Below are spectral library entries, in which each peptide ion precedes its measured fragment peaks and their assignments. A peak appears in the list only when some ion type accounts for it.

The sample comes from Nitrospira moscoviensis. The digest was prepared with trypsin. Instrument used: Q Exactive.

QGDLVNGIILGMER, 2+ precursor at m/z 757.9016
1002.537 (1.000) <y9>
888.489 (0.494) <y8>
283.102 (0.413) <b3-H2O>
301.111 (0.403) <b3>
718.381 (0.330) <y6>
492.219 (0.302) <y4>
175.118 (0.292) <y1>
748.888 (0.244) <precursor-H2O++>
397.169 (0.215) <b4-NH3>
605.299 (0.201) <y5>
1101.581 (0.196) <y10>
396.178 (0.164) <b4-H2O>
1329.691 (0.143) <y12>
414.195 (0.142) <b4>
667.300 (0.138) <b7-NH3>
284.085 (0.124) <b3-NH3>
985.498 (0.119) <y9-NH3>
P(correct): 99%

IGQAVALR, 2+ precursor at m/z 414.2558
86.097 (1.000) <immonium L/I>
72.081 (0.342) <immonium V>
175.118 (0.268) <y1>
101.071 (0.184) <immonium Q>
84.044 (0.109) <immonium Q-NH3>
529.342 (0.095) <y5>
714.425 (0.090) <y7>
112.087 (0.062) <immonium R-NH3>
458.303 (0.061) <y4>
158.092 (0.055) <y1-NH3>
171.112 (0.050) <b2>
359.239 (0.041) <y3>
299.171 (0.030) <b3>
143.117 (0.029) <a2>
697.388 (0.027) <y7-NH3>
P(correct): 99%